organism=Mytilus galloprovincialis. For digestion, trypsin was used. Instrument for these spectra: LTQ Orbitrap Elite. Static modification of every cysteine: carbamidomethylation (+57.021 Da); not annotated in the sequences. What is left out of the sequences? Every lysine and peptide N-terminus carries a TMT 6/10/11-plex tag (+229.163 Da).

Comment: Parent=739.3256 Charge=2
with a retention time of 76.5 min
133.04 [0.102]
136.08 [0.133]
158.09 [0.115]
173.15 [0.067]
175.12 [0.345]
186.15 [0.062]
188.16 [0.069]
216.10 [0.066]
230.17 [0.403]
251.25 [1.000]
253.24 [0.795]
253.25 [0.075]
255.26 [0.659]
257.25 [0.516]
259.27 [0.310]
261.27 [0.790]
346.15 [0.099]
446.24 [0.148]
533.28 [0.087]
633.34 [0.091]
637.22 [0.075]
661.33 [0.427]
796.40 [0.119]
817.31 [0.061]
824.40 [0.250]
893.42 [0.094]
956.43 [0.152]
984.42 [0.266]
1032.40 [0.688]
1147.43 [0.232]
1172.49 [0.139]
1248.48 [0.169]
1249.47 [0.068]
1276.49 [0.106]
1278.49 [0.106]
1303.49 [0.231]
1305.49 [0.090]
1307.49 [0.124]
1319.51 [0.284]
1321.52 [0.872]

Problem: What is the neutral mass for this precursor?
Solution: 1476.637 Da, which is the difference m/z − 1.00728 multiplied by 2.

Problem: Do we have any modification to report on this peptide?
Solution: No, there is none to report.

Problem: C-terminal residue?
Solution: R, arginine.

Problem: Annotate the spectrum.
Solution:
175.12  y1 +R
817.31  y6
1032.40  y8 +SQ
1147.43  y9 +D
446.24  b2 +TD
533.28  b3 +S
661.33  b4 +Q
824.40  b5 +Y
984.42  b6 +C
1172.49  b8 +MG
158.09  y1-17
346.15  y3-17
637.22  y5-17
633.34  a4
796.40  a5
956.43  a6
133.04  immonium C(cam)
136.08  immonium Y
230.17  intact tag

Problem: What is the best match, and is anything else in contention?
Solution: TDSQYCMGMR (0.99)

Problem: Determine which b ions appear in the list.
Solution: b2, b3, b4, b5, b6 and b8.

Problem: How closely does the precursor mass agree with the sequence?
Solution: Compared with the calculated m/z (739.3254), the error amounts to +0.3 ppm.

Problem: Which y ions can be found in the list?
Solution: y1, y6, y8 and y9.

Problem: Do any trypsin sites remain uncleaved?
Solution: None.